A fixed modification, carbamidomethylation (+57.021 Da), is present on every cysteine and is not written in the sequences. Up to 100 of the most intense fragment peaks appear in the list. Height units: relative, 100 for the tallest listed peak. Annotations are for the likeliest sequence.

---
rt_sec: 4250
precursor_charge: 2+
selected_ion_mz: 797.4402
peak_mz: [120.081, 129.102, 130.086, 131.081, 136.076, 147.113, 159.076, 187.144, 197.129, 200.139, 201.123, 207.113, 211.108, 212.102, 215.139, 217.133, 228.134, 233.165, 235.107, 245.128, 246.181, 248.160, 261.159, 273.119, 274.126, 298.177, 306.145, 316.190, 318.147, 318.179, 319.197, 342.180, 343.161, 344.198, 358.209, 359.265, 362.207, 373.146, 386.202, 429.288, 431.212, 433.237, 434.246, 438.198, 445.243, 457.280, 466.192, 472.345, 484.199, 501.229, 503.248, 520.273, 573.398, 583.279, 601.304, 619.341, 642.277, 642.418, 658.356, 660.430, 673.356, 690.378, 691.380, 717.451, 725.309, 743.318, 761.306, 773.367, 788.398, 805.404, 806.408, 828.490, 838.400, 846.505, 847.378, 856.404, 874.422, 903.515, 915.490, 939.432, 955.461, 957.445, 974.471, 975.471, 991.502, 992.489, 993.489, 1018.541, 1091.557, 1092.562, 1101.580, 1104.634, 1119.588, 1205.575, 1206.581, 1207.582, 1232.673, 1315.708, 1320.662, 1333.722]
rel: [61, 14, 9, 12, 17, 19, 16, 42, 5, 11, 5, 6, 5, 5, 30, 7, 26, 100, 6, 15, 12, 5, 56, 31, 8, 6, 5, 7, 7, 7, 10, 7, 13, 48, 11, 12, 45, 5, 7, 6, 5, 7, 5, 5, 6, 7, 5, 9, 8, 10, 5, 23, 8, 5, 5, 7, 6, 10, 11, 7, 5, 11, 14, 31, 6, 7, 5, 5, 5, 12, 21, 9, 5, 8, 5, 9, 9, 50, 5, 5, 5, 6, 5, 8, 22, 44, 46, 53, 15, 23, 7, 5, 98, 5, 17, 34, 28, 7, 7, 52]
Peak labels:
  120.08 F immonium
  129.10 y1-18
  130.09 y1-17
  147.11 y1
  187.14 int. IT-28
  197.13 int. IT-18
  215.14 int. IT
  233.17 a2
  246.18 y2
  261.16 b2
  344.20 b3-18
  359.27 y3
  362.21 b3
  431.21 int. TLTD
  457.28 b4-18
  472.35 y4
  573.40 y5
  642.42 y6-18
  658.36 y13-18(2+)
  660.43 y6
  673.36 b6-18
  717.45 y7
  828.49 y8-18
  903.52 y9
  1018.54 y10
  1101.58 y11-18
  1119.59 y11
  1232.67 y12
  1315.71 y13-18
  1333.72 y13
Best candidate: FITLTDGEGSTLLVK [99%]
Modified residues: none | Chemical formula: C72H120N16O24 | Error: -0.2 ppm | Share of listed intensity explained: 54% | Protein match: Cell adhesion domain protein (PBR_2740, D8DZ27) | Protein positions: 240-254 | Organism: Segatella baroniae | Precursor neutral mass: 1592.866 Da | Residues the ladder does not order: F1-I2, G7-E8
Another precursor seems to contribute: SANLDVWDAVSNATK [z=2] - b2 159.08, y2 248.16, b3 273.12, y3 319.20, b4 386.20, y4 433.24, b5 501.23, y5 520.27, y6 619.34, y7 690.38, y8 805.40, y11 1205.58

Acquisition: The sample analysed here came from Segatella baroniae B14. Protein digestion was performed with trypsin. The spectra come from Q Exactive HF, and fragmentation was by HCD.